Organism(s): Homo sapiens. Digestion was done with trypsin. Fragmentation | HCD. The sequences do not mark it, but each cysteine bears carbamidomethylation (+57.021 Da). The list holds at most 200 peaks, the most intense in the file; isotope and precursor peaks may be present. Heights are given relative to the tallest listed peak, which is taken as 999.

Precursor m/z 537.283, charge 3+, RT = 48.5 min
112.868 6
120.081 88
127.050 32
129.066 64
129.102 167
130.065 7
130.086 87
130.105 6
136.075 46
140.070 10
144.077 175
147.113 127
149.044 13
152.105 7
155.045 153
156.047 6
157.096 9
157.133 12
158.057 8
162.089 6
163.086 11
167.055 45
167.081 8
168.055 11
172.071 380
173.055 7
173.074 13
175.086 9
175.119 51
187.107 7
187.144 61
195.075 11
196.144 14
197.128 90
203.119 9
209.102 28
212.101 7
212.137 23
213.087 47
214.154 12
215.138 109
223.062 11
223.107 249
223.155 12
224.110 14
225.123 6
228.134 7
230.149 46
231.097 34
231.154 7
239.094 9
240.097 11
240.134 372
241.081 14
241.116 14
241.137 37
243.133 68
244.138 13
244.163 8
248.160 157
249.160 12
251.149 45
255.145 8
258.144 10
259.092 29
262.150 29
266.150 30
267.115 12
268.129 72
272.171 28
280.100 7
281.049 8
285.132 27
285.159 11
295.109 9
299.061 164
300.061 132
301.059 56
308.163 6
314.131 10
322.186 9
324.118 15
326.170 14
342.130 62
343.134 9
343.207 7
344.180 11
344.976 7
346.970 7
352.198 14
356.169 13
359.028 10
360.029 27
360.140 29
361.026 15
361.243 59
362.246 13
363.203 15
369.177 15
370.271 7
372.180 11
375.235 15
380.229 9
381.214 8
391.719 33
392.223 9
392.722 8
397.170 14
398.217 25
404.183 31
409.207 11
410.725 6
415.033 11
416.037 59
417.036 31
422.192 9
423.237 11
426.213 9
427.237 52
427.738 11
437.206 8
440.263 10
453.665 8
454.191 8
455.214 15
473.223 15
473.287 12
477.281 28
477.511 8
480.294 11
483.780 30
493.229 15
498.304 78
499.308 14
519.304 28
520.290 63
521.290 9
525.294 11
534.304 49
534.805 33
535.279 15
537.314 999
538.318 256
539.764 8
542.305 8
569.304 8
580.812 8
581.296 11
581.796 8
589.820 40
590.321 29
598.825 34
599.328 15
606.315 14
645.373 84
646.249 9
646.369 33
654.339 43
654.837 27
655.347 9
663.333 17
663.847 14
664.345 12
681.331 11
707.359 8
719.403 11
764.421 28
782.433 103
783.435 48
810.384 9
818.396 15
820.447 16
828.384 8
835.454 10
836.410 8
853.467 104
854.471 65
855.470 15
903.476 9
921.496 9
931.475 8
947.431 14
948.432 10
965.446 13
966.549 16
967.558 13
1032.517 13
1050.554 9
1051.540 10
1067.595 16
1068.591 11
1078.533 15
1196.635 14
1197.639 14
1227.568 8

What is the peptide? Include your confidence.
1. [Carbamyl]-QIEETLAHFHLTK	0.99

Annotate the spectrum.
147.113: y1; 248.160: y2; 361.243: y3; 498.304: y4; 645.373: y5; 782.433: y6; 391.719: y6(2+); 853.467: y7; 427.237: y7(2+); 966.549: y8; 483.780: y8(2+); 1067.595: y9; 534.304: y9(2+); 1196.635: y10; 598.825: y10(2+); 172.071: b1; 285.159: b2; 129.102: y1-H2O; 130.086: y1-NH3; 230.149: y2-H2O; 480.294: y4-H2O; 764.421: y6-H2O; 835.454: y7-H2O; 525.294: y9-H2O(2+); 589.820: y10-H2O(2+); 654.339: y11-H2O(2+); 268.129: b2-NH3; 397.170: b3-NH3; 144.077: a1; 187.144: internal TL-CO; 197.128: internal TL-H2O; 209.102: internal AH; 213.087: internal ET-H2O; 215.138: internal TL; 223.155: internal HL-CO; 225.123: internal IE-H2O; 231.097: internal ET; 241.081: internal EE-H2O; 243.133: internal IE; 251.149: internal HL; 259.092: internal EE; 285.132: internal HF; 322.186: internal LAH; 326.170: internal ETL-H2O; 342.130: internal EET-H2O; 344.180: internal ETL; 352.198: internal HLT; 356.169: internal AHF; 360.140: internal EET; 398.217: internal FHL; 422.192: internal HFH; 423.237: internal TLAH; 473.223: internal IEET; 493.229: internal AHFH; 535.279: internal HFHL; 120.081: imm F; 130.105: y1-H2O+i; 173.074: b1+i; 231.154: y2-H2O+i; 244.138: internal IE+i; 343.134: internal EET-H2O+i; 362.246: y3+i; 392.223: y6(2+)+i; 392.722: y6(2+)+2i; 427.738: y7(2+)+i; 499.308: y4+i; 534.805: y9(2+)+i; 590.321: y10-H2O(2+)+i; 599.328: y10(2+)+i; 654.837: y11-H2O(2+)+i; 783.435: y6+i; 854.471: y7+i; 855.470: y7+2i; 967.558: y8+i; 1068.591: y9+i; 1197.639: y10+i

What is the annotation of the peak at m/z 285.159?
m/z 285.159 = b2; the first 2 residues (QI), charge 1+.

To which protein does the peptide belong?
Hexokinase-1 (HK1, P19367), residues 469 to 481.

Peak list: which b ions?
b1 and b2.